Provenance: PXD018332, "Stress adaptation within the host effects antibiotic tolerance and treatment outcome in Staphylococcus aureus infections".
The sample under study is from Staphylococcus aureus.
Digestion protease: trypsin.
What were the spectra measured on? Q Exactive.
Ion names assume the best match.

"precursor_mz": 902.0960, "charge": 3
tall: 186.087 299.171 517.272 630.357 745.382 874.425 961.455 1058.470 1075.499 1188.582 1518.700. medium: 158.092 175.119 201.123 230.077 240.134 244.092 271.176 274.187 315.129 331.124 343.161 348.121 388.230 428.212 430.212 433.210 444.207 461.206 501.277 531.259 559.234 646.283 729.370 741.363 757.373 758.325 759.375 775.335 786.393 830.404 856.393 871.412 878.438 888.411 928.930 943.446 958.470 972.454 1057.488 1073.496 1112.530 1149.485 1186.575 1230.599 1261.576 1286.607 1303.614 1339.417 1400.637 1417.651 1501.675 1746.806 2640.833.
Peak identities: y1 175.119, y2 274.187, y3 388.230, y4 517.272, y5 630.357, y6 745.382, y7 874.425, y8 961.455, y9 1075.499, y10 1188.582, y11 1303.614, y12 1417.651, y13 1518.700, y15 1746.806, b2 186.087, b3 299.171, b4 430.212, b5 531.259, b6 646.283, b7 759.375, b8 830.404, b9 958.470, b10 1073.496, b11 1186.575, y8-18 943.446, y9-18 1057.488, y9-17 1058.470, y12-17 1400.637, y13-17 1501.675, y16-18^2 928.930, b7-18 741.363, a2 158.092, a3 271.176, int. ND 230.077, int. QD 244.092, int. AQD 315.129, int. TND 331.124, int. NDL 343.161, int. MTD 348.121, int. DIAQ 428.212, int. DITN 444.207, int. IMTD 461.206
Candidate: NAIMTDIAQDITNDLNSEDIENVR
Reliability: 0.99
Modified residues: none; Share of listed intensity explained: 84%; Bonds covered: 22 of 23; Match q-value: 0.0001; Order taken from the database: N1-A2
Probably co-isolated: NMITGAAQMDGGILVVSAADGPMPQTR, charge 3, m/z 901.11; its peaks: y4 501.277, y6 729.370, y7 786.393, y9 972.454